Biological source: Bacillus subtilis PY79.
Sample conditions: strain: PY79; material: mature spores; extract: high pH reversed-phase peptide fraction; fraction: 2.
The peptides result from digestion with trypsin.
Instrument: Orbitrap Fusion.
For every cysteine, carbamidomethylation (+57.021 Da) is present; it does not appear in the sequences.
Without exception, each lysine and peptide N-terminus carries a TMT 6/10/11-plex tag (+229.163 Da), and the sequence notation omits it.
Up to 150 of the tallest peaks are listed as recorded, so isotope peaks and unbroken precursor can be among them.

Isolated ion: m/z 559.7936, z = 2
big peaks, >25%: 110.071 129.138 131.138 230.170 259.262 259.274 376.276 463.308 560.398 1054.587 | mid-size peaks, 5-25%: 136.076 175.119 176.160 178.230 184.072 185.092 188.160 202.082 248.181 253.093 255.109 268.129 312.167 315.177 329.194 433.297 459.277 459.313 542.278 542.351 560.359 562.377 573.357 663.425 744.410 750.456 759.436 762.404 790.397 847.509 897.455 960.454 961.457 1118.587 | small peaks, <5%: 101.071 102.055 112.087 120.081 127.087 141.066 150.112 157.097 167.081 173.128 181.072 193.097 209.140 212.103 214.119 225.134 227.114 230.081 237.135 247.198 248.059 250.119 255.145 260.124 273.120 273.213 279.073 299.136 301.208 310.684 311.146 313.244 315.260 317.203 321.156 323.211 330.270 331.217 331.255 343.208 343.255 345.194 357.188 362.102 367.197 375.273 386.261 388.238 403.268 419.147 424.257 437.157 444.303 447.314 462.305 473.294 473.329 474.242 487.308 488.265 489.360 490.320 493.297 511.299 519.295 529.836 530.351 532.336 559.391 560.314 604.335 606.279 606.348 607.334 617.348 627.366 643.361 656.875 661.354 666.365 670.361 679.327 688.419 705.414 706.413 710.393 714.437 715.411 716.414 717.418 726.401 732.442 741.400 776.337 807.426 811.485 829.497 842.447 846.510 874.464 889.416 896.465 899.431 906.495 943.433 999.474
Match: LTCGEPGR
ID confidence: fairly high
Other possibilities: none
Molecular formula: C43[13C]4H80N13[15N]O15S
Intensity explained: 24%
Bonds covered: 6 of 7
Protein match: Uncharacterized isochorismatase family protein PncA (pncA, O32091)
Position in protein: 21-28
Species: Bacillus subtilis
Measured neutral mass: 1117.573 Da
Order not shown by the fragments: P6-G7
Annotated peaks: 131.138 is tag reporter, 129.138 is tag reporter, 230.170 is whole tag, 1118.587 is precursor, 175.119 is y1, 329.194 is y3, 762.404 is a5, 790.397 is b5, 312.167 is y3-NH3, 661.354 is b4, 343.255 is b1, 444.303 is b2, 776.337 is y7, 102.055 is Imm-E, 112.087 is Imm-R-NH3, 315.260 is a1, 604.335 is b3